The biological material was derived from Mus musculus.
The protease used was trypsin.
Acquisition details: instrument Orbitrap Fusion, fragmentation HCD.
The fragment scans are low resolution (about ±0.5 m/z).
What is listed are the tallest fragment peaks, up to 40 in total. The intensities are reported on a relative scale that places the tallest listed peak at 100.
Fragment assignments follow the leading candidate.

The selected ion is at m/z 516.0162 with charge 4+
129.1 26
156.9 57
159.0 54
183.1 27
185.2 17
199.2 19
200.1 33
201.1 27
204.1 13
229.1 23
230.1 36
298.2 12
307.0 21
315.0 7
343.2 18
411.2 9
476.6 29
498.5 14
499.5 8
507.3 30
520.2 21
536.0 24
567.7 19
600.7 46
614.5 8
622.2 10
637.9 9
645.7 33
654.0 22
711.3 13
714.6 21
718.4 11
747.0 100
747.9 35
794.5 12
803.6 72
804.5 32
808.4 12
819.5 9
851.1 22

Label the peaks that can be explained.
747.0 [y13++], 803.6 [y14++], 159.0 [imm(W)], 507.3 [y5+], 129.1 [y1-H2O+], 229.1 [b2+], 654.0 [y11++], 851.1 [y15-H2O++], 307.0 [y3+], 343.2 [b3+], 498.5 [y13+++], 204.1 [y2+], 808.4 [y7+], 794.5 [y14-H2O++], 718.4 [y12++], 622.2 [y6+], 819.5 [b14-H2O++], 315.0 [a3+]

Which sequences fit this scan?
LDNLLGEVRDKWDTVCGK (99%)

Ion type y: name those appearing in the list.
y2, y3, y5, y6, y7, y11, y12, y13 and y14.

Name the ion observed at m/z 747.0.
At m/z 747.0: y13++, corresponding to the last 13 residues (GEVRDKWDTVCGK), charge 2+.

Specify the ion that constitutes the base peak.
m/z 747.0 is identified as y13++, representing the last 13 residues (GEVRDKWDTVCGK), charge 2+.

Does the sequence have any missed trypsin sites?
No cut occurred after R9 and K11, so the count is 2.